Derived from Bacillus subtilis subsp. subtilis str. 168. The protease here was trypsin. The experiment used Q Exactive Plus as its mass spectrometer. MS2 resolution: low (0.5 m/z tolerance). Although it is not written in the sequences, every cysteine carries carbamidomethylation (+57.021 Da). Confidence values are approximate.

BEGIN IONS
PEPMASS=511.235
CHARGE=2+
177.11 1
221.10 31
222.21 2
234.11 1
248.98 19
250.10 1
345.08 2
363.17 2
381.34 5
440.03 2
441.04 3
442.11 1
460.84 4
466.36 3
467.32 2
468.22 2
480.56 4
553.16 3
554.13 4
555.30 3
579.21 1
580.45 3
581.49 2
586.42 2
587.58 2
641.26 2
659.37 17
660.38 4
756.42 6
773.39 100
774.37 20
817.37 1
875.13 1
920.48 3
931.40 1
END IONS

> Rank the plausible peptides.
TFNYDFSK (0.99)

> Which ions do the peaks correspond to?
221.10: a(2) | 248.98: y(4)++ or b(2) | 381.34: y(3) | 460.84: y(7)++ | 641.26: b(5) | 659.37: y(5) | 660.38: y(5) isotope | 756.42: y(6)-NH3 | 773.39: y(6) | 774.37: y(6) isotope | 920.48: y(7)